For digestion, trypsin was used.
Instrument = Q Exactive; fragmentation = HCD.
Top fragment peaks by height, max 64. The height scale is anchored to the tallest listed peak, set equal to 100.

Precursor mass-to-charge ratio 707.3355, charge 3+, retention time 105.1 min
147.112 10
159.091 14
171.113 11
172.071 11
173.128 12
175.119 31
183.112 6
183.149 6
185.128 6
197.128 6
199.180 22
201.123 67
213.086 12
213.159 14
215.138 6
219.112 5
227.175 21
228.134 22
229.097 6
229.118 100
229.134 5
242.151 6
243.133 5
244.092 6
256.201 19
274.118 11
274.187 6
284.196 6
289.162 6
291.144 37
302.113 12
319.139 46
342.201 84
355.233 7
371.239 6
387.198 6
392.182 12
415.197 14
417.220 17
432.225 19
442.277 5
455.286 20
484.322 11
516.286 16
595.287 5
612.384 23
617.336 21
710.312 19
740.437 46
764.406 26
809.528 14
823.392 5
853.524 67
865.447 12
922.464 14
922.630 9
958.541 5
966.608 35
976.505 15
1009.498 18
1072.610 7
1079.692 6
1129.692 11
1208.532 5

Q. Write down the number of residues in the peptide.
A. Length: 18 residues.

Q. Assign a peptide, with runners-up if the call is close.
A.
1) [Carbamidomethyl]-NFLYDIAGC[Carbamidomethyl]SGTFTVQNR, probability 85%
2) something unlisted, probability 15%

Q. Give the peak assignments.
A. b2 at 319.14; a2 at 291.14; y1 at 175.12; y6 at 764.41; y5 at 617.34; b3 at 432.23; b5 at 710.31; y9 at 1009.50; y3 at 417.22; y4 at 516.29; b3-NH3 at 415.20; y8 at 922.46; int. LYD at 392.18; y7 at 865.45; b2-NH3 at 302.11; b1 at 172.07; int. IAG at 242.15; y2 at 289.16; b4 at 595.29; y11-H2O at 1208.53; b6 at 823.39

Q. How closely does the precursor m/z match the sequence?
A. Theoretical m/z 707.3337; mass error +2.5 ppm.

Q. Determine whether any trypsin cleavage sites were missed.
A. Zero missed sites.

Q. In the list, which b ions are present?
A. b1, b2, b3, b4, b5 and b6.